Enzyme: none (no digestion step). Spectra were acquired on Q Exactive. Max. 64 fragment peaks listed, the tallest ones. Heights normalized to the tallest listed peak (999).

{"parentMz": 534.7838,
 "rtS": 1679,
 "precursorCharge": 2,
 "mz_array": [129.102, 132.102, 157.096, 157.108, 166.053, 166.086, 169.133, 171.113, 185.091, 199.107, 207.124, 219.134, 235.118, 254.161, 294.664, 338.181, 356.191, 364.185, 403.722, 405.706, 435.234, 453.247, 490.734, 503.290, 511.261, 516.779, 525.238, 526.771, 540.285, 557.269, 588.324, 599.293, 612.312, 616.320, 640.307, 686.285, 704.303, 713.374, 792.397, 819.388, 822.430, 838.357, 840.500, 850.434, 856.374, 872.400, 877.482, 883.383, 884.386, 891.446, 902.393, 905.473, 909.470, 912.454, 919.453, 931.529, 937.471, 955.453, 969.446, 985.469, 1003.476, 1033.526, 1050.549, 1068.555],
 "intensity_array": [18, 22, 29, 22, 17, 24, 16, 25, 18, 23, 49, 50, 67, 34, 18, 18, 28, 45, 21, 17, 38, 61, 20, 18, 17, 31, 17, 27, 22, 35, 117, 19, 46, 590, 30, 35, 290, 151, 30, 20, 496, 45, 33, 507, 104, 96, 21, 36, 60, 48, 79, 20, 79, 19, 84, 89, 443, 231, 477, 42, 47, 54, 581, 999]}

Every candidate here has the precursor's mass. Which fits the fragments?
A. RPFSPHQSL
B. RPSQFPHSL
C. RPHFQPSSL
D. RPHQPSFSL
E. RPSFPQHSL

B: RPSQFPHSL.

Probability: 99%
Assignments: [(132.102, "y_1"), (219.134, "y_2"), (356.191, "y_3"), (453.247, "y_4"), (912.454, "y_8"), (254.161, "b_2"), (616.320, "b_5"), (713.374, "b_6"), (850.434, "b_7"), (937.471, "b_8"), (338.181, "y_3-H2O"), (435.234, "y_4-H2O"), (599.293, "b_5-NH3"), (919.453, "b_8-H2O"), (588.324, "a_5"), (909.470, "a_8"), (1068.555, "precursor"), (557.269, "internal-PSQFP")]